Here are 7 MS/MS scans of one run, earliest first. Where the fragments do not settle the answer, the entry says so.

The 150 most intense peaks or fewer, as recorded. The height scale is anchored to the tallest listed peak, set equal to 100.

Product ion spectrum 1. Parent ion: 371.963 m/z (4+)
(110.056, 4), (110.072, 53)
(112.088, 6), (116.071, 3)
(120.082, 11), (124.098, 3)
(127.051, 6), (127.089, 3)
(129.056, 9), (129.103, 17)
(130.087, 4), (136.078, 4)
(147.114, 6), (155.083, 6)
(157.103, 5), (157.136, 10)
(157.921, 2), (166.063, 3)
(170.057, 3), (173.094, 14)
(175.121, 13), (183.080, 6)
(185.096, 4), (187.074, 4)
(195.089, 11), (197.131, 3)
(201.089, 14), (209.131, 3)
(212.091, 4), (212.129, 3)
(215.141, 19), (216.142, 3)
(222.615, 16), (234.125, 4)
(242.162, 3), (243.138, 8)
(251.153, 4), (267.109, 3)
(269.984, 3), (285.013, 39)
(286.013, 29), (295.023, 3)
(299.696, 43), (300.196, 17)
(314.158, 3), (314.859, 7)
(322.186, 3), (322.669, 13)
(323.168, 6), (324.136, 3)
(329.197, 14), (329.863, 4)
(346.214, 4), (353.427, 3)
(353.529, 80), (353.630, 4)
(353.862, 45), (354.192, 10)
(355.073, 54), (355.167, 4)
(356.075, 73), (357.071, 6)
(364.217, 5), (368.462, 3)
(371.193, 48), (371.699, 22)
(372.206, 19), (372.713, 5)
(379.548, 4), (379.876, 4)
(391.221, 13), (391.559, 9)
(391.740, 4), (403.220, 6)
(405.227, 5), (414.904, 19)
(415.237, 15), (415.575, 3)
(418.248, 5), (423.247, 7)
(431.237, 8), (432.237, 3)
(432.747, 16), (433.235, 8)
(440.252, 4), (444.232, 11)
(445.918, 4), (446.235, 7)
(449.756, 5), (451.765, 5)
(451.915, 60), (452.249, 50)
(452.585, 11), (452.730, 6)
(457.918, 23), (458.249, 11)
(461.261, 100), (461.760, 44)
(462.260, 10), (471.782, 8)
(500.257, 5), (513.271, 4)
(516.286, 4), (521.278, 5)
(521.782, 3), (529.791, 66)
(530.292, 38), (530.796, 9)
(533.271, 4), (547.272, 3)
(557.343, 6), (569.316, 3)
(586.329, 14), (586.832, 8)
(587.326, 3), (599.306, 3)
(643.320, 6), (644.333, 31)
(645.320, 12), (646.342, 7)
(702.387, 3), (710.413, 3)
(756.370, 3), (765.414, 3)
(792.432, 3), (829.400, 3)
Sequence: IEALHGHELRPGR, high
Ions assigned: Imm-H = 110.072 | Imm-R-17 = 112.088 | internal PG-28 = 127.089 | internal PG = 155.083 | internal EA-28 = 173.094 | y1 = 175.121 | internal EA-18 = 183.080 | internal HG = 195.089 | internal EA = 201.089 | a2 = 215.141 | a2 iso1 = 216.142 | b2 = 243.138 | internal LH = 251.153 | y5^2 = 299.696 | y5^2 iso1 = 300.196 | internal GHE = 324.136 | y3 = 329.197 | y9^3 = 353.529 | y9^3 iso1 = 353.862 | y9^3 iso2 = 354.192 | y6^2 = 364.217 | y10^3 = 391.221 | y10^3 iso1 = 391.559 | y11^3 = 414.904 | y11^3 iso1 = 415.237 | y7^2 = 432.747 | b8^2 = 444.232 | y12^3 = 457.918 | y12^3 iso1 = 458.249 | y8^2 = 461.261 | y8^2 iso1 = 461.760 | y8^2 iso2 = 462.260 | y9-17^2 = 521.278 | y9-17^2 iso1 = 521.782 | y9^2 = 529.791 | y9^2 iso1 = 530.292 | y9^2 iso2 = 530.796 | y10^2 = 586.329 | y10^2 iso1 = 586.832 | y6-17 = 710.413

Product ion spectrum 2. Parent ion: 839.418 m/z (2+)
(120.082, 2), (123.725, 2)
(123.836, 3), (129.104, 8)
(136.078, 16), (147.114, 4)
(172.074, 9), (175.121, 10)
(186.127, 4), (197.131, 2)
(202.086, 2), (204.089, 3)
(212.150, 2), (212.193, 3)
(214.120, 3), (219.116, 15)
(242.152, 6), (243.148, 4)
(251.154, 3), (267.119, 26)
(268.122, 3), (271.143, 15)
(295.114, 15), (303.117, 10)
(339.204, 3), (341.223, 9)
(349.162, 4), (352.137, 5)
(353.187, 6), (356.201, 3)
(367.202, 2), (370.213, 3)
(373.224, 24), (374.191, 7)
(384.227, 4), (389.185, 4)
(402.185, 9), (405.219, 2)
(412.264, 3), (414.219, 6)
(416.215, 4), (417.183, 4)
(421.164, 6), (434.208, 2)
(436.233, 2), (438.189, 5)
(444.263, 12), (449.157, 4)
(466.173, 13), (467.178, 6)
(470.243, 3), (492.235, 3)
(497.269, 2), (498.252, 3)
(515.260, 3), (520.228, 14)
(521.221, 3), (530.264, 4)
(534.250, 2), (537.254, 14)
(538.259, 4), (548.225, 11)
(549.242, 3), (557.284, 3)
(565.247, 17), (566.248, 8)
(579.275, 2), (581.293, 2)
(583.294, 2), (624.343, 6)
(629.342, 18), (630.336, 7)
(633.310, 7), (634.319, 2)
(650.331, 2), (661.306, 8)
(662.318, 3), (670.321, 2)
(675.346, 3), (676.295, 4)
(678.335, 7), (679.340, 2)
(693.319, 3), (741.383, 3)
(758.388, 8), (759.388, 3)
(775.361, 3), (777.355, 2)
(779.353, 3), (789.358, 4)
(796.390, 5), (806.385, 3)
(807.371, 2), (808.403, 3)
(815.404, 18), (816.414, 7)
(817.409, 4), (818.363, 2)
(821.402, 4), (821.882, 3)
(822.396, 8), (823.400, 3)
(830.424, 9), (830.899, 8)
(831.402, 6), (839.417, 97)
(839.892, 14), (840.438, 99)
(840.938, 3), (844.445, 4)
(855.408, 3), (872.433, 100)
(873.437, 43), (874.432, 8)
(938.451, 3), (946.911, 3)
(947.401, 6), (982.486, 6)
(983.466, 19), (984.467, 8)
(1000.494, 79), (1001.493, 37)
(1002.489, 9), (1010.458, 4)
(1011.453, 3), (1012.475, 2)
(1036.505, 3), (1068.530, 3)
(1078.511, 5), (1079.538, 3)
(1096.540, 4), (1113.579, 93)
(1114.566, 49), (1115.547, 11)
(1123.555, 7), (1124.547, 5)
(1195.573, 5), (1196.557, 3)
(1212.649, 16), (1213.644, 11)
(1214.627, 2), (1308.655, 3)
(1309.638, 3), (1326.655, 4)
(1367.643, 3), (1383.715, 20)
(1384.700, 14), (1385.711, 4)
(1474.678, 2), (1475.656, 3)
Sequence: YMGNVLQGGEGQAPTR, high
Ions assigned: Imm-Y = 136.078 | internal GN = 172.074 | y1 = 175.121 | internal NV-28 = 186.127 | internal NV = 214.120 | internal LQ = 242.152 | a2 = 267.119 | a2 iso1 = 268.122 | internal GNV = 271.143 | b2 = 295.114 | internal MGN = 303.117 | internal VLQ = 341.223 | b3 = 352.137 | y3-17 = 356.201 | y3 = 373.224 | internal GNVL = 384.227 | internal MGNV = 402.185 | y4 = 444.263 | b4-17 = 449.157 | y10-17^2 = 492.235 | a5 = 537.254 | a5 iso1 = 538.259 | b5-17 = 548.225 | b5 = 565.247 | b5 iso1 = 566.248 | y6 = 629.342 | b6-17 = 661.306 | b6 = 678.335 | b6 iso1 = 679.340 | y7 = 758.388 | y7 iso1 = 759.388 | y8 = 815.404 | y8 iso1 = 816.414 | parent-17^2 = 830.899 | parent-17^2 iso1 = 831.402 | parent^2 = 839.417 | y9-17 = 855.408 | y9 = 872.433 | y9 iso1 = 873.437 | y9 iso2 = 874.432 | y10-18 = 982.486 | y10-17 = 983.466 | y10-17 iso1 = 984.467 | y10 = 1000.494 | y10 iso1 = 1001.493 | y10 iso2 = 1002.489 | y11 = 1113.579 | y12 = 1212.649 | y12 iso1 = 1213.644 | y14 = 1383.715

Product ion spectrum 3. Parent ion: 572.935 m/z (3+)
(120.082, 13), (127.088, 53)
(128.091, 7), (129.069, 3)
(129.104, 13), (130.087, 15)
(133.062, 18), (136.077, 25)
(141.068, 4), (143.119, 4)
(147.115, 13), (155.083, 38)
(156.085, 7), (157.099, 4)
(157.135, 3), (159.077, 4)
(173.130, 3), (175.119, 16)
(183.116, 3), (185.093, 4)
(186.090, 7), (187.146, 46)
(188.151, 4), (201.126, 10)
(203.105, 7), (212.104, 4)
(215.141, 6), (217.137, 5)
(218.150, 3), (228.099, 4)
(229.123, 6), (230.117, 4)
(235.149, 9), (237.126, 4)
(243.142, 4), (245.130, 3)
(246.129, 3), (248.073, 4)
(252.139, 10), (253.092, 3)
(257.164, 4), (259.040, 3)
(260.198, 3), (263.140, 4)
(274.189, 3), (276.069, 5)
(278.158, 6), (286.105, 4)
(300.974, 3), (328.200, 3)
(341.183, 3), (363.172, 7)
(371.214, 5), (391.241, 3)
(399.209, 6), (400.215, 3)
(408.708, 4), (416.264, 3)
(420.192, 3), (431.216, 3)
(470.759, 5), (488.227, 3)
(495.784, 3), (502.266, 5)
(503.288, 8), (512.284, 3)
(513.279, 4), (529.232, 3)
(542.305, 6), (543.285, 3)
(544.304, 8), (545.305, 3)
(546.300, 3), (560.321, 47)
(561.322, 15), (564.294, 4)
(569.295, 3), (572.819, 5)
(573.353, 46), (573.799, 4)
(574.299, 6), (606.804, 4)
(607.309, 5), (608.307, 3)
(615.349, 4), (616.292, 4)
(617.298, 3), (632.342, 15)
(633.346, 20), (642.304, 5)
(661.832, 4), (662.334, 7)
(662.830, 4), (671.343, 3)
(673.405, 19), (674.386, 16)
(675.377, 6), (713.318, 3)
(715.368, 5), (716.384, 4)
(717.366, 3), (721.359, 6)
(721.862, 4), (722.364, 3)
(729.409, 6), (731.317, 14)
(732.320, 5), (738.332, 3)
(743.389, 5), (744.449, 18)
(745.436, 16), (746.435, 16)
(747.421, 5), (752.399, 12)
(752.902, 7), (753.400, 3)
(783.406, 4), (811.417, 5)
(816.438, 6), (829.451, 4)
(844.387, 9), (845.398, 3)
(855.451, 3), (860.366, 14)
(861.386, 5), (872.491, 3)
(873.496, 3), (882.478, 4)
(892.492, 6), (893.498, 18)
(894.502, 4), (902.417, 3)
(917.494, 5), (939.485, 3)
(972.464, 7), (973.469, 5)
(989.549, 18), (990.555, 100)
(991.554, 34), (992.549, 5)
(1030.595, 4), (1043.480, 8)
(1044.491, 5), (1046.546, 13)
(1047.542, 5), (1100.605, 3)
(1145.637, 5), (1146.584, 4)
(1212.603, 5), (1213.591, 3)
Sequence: DC[+57.0215]TQC[+57.0215]LQHPWLMK, low
Ions assigned: y1-18 = 129.104 | y1-17 = 130.087 | y1 = 147.115 | a2 = 248.073 | b2 = 276.069 | y2 = 278.158 | y3 = 391.241 | y9^2 = 606.804 | y9^2 iso1 = 607.309 | y10-17^2 = 662.334 | y10-17^2 iso1 = 662.830 | y11^2 = 721.359 | y11^2 iso1 = 721.862 | y11^2 iso2 = 722.364 | y6 = 811.417 | y7 = 939.485 | y9 = 1212.603

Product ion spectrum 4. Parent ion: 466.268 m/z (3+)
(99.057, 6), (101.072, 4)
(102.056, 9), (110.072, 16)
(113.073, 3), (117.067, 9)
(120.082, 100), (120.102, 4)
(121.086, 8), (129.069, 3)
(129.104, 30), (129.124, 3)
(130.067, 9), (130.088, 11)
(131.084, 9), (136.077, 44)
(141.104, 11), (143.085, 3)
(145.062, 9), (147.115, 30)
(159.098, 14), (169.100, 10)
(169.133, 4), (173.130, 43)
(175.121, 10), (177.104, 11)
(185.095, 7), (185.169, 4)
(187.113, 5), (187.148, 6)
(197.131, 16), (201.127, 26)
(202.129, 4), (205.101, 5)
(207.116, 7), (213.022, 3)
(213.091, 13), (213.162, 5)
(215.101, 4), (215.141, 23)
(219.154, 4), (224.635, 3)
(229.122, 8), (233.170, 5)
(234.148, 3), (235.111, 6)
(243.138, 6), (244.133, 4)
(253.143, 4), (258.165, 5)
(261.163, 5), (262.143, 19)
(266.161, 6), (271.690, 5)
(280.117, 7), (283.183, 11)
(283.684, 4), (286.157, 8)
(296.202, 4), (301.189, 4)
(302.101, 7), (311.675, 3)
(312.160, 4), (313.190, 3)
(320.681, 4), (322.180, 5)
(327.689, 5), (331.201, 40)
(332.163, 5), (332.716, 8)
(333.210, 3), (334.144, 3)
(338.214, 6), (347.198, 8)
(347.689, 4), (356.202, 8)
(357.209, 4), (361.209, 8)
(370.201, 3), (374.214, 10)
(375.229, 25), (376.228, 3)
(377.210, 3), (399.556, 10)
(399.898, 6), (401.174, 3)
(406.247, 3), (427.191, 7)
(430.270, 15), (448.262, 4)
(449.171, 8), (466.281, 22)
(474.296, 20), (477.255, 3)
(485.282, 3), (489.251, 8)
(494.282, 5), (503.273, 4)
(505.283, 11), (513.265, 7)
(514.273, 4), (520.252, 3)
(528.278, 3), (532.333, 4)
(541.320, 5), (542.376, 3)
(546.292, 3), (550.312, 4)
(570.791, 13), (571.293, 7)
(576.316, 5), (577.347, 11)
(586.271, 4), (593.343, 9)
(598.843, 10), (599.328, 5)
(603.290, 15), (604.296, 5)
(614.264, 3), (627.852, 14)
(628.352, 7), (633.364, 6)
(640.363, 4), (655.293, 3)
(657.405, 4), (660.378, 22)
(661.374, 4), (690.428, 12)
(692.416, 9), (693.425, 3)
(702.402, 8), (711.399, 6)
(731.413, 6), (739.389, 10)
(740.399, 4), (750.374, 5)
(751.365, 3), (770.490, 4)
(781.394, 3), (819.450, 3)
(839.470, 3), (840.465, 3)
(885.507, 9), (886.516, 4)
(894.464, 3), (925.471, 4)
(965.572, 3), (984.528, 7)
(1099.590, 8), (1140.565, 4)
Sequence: SIPDVDLDLKGPK, low; else SLPDVDLDLKGPK, low
Leucine and isoleucine cannot be told apart here.
Ions assigned for the leading candidate: y1-18 = 129.104 | y1-17 = 130.088 | y1 = 147.115 | a2 = 173.130 | b2 = 201.127 | b2 iso1 = 202.129 | y4^2 = 215.141 | y5^2 = 271.690 | y3 = 301.189 | y6-17^2 = 320.681 | y5 = 542.376 | y10^2 = 550.312 | y11^2 = 598.843 | y6-17 = 640.363 | y6 = 657.405 | y7 = 770.490 | y8 = 885.507 | y8 iso1 = 886.516 | y10 = 1099.590

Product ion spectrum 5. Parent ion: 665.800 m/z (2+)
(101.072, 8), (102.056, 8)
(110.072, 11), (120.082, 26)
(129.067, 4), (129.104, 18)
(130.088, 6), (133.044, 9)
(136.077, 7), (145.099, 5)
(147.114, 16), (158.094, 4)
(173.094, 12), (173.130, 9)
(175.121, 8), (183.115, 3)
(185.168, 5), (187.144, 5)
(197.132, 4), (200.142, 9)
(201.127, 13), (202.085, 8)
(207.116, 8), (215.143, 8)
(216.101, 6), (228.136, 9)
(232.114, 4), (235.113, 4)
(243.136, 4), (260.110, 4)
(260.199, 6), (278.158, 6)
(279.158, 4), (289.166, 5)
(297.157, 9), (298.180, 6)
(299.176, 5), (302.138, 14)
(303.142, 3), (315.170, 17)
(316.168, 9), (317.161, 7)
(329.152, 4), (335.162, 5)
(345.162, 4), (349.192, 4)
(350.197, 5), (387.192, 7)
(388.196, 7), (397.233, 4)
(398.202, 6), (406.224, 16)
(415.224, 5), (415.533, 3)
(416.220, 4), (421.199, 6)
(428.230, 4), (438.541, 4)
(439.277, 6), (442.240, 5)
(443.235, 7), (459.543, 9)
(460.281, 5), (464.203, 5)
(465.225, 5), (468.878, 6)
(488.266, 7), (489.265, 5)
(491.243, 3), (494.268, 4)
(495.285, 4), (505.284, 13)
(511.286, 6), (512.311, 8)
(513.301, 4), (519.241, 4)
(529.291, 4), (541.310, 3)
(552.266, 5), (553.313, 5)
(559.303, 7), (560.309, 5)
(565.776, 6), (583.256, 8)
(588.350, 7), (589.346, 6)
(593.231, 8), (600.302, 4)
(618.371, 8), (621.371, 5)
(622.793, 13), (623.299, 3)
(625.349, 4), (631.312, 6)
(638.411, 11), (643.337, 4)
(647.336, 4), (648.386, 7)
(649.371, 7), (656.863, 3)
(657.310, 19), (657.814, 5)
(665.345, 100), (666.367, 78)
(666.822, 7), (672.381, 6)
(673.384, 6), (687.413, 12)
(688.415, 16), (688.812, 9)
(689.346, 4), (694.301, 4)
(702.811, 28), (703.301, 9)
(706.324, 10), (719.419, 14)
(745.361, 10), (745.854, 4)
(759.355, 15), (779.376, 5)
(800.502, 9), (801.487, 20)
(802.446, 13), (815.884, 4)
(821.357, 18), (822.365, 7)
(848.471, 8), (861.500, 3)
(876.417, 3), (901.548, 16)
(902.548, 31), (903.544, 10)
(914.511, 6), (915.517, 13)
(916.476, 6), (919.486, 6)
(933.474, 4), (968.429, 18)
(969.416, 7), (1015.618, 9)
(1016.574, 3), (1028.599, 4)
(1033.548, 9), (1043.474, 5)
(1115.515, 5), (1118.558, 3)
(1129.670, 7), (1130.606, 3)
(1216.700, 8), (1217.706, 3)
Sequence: GASFFDIEEC[+57.0215]R, fairly high
Ions assigned: a2 = 101.072 | Imm-E = 102.056 | Imm-F = 120.082 | b2 = 129.067 | Imm-C(cam) = 133.044 | y1-17 = 158.094 | y1 = 175.121 | b3 = 216.101 | b4-18 = 345.162 | y3 = 464.203 | y5 = 706.324 | y6 = 821.357 | y6 iso1 = 822.365 | y7 = 968.429

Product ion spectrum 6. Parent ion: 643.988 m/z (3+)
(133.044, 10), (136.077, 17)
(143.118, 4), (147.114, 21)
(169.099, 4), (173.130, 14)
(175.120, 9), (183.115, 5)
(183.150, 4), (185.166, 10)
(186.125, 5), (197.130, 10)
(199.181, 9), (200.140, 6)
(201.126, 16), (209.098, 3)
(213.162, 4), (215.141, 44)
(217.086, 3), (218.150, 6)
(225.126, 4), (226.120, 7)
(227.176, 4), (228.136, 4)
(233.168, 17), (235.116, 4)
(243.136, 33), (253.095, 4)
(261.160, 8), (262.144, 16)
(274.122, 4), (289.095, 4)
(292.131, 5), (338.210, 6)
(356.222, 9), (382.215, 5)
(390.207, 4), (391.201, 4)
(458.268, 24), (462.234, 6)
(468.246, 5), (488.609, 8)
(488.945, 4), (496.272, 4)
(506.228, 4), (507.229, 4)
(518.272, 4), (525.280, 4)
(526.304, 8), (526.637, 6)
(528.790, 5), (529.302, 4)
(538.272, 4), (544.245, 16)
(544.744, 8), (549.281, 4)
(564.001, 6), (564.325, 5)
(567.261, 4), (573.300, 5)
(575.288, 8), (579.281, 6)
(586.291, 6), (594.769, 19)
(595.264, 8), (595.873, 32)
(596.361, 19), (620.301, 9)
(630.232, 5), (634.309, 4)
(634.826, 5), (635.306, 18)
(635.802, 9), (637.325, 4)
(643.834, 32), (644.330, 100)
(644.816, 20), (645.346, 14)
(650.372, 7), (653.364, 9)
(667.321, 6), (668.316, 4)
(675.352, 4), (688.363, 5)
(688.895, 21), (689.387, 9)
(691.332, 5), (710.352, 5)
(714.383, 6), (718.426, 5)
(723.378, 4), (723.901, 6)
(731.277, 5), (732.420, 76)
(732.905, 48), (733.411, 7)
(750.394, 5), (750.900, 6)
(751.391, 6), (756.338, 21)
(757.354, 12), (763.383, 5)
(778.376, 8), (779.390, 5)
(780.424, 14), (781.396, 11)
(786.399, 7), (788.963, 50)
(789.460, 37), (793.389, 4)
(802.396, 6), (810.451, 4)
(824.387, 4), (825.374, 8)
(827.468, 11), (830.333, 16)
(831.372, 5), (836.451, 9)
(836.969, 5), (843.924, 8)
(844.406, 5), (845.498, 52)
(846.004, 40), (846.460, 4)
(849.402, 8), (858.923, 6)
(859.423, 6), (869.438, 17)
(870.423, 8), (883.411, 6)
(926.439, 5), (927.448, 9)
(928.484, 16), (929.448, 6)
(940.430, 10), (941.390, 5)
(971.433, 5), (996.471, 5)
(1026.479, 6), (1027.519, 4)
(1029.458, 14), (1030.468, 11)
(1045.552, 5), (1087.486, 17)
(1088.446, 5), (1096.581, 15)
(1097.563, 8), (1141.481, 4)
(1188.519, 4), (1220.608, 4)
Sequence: FIEQGINVC[+57.0215]LC[+57.0215]QSYAK, fairly high
Ions assigned: Imm-C(cam) = 133.044 | Imm-Y = 136.077 | y1 = 147.114 | y2-18 = 200.140 | y2-17 = 201.126 | y2 = 218.150 | a2 = 233.168 | b2 = 261.160 | b3 = 390.207 | y4 = 468.246 | y8-18^2 = 506.228 | b4 = 518.272 | b5 = 575.288 | y5-17 = 579.281 | b6 = 688.363 | y6 = 756.338 | b7 = 802.396 | y15-17^2 = 883.411 | y8 = 1029.458 | y8 iso1 = 1030.468

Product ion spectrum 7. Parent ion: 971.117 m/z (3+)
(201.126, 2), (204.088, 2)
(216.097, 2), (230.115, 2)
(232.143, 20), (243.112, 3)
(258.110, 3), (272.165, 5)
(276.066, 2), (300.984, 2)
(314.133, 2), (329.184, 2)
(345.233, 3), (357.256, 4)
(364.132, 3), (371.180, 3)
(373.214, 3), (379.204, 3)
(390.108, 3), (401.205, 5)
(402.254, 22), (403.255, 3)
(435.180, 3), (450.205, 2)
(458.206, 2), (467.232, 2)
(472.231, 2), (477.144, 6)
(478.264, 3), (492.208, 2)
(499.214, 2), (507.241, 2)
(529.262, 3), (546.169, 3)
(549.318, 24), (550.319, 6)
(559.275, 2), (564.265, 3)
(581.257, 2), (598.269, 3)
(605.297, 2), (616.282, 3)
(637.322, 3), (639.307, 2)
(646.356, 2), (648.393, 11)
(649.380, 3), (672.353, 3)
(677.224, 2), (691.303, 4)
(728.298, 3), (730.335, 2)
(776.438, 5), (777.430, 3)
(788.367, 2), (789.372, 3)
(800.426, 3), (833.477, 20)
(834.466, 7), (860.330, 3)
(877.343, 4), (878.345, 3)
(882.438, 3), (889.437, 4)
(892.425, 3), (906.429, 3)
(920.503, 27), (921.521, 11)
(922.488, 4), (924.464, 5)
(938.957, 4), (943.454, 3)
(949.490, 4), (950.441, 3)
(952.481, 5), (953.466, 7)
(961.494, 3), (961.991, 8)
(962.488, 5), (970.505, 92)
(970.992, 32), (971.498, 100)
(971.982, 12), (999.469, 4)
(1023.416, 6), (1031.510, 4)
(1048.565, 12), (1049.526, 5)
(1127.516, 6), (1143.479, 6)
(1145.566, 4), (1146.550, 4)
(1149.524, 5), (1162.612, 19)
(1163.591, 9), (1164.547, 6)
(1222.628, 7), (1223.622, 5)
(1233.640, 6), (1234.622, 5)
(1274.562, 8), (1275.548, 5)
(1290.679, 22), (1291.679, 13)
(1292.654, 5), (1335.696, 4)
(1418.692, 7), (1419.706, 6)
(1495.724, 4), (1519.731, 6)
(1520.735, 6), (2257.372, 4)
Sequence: C[+57.0215]DNSSMSLQM[+15.9949]GYTQGANQSGQVFGLGR at M+2, low; else C[+57.0215]DNSSM[+15.9949]SLQMGYTQGANQSGQVFGLGR at M+2, low
The doubt is over which residue is modified.
Ions assigned for the leading candidate: internal SL = 201.126 | internal TQ = 230.115 | y2 = 232.143 | internal NQ = 243.112 | b2 = 276.066 | internal SLQ = 329.184 | y3 = 345.233 | b3 = 390.108 | y4 = 402.254 | y4 iso1 = 403.255 | internal GYTQ = 450.205 | b4 = 477.144 | b5-18 = 546.169 | y5 = 549.318 | y5 iso1 = 550.319 | y13-17^2 = 637.322 | y6 = 648.393 | y7 = 776.438 | y8 = 833.477 | b8-18 = 877.343 | b8-18 iso1 = 878.345 | y9 = 920.503 | y19-17^2 = 999.469 | b9 = 1023.416 | y10-17 = 1031.510 | y10 = 1048.565 | y11-17 = 1145.566 | y11 = 1162.612 | y22-18^2 = 1164.547 | y12 = 1233.640 | y13 = 1290.679 | y13 iso1 = 1291.679 | y14 = 1418.692 | y14 iso1 = 1419.706

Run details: Species sampled: Homo sapiens. Protease: trypsin. The mass spectrometer used was Q Exactive, with HCD as the fragmentation method.